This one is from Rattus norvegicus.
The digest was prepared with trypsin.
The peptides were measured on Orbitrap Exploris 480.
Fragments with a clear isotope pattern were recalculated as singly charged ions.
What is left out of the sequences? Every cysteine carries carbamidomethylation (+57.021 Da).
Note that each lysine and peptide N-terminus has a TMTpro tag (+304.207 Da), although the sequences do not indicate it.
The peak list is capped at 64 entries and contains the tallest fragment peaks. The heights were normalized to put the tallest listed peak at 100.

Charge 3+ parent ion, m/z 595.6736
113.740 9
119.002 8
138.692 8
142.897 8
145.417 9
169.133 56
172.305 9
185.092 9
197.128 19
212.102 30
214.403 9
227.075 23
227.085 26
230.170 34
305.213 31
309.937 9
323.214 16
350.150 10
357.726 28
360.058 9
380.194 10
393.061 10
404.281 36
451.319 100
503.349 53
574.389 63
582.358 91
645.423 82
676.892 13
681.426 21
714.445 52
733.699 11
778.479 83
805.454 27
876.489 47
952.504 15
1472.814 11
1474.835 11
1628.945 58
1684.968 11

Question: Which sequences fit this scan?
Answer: VVAACAMPVMK (very strong)

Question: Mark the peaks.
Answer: 451.32 -> y1 +K | 582.36 -> y2 +M | 681.43 -> y3 +V | 778.48 -> y4 +P | 404.28 -> b1 +V | 503.35 -> b2 +V | 574.39 -> b3 +A | 645.42 -> b4 +A | 805.45 -> b5 +C | 876.49 -> b6 +A | 169.13 -> int PV-CO | 197.13 -> int PV | 305.21 -> tag ion

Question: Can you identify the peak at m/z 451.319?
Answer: The ion y1 accounts for m/z 451.319: the last residue (K), charge 1+.